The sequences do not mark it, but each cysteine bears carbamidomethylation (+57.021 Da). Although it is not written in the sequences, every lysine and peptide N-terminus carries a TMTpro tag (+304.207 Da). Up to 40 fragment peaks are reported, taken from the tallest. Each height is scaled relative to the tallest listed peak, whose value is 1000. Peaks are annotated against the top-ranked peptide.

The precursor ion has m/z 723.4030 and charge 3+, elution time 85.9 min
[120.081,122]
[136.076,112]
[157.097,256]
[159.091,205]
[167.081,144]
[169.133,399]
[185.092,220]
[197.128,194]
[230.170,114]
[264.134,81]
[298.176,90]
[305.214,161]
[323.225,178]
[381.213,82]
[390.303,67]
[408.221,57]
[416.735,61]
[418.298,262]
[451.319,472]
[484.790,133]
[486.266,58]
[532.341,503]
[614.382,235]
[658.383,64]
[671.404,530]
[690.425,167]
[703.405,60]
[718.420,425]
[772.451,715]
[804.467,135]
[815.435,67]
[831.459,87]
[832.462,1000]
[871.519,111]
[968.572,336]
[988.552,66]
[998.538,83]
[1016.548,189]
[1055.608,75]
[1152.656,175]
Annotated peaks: 136.076 imm. Y | 157.097 internal PS-CO | 159.091 imm. W | 167.081 internal PS-H2O | 169.133 internal PV-CO | 185.092 internal PS | 197.128 internal PV | 298.176 internal PVT | 305.214 whole tag | 381.213 internal PSPV | 390.303 a1 | 418.298 b1 | 451.319 y1 | 484.790 y6²⁺ | 532.341 b2 | 614.382 y2 | 671.404 y3 | 690.425 a3 | 718.420 b3 | 772.451 y4 | 804.467 a4 | 815.435 b4-NH3 | 832.462 b4 | 871.519 y5 | 968.572 y6 | 988.552 a6 | 998.538 b6-H2O | 1016.548 b6 | 1055.608 y7 | 1152.656 y8
Plausible peptides:
1. LNWNPSPSPVTGYK, probability 0.99
Modified residues: only the fixed ones | Chemical formula: C88[13C]14H156N20[15N]4O27 | Share of listed intensity explained: 90% | Cleavages seen: 12 of 13 | From protein: Collagen alpha-1(XII) chain (COL12A1, Q99715) | Protein's organism: Homo sapiens | Precursor neutral mass: 2167.187 Da | Residues the ladder does not order: P5-S6

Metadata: Organism(s): Homo sapiens. The sample was digested using trypsin. The spectra come from Orbitrap Exploris 480, and fragmentation was by HCD.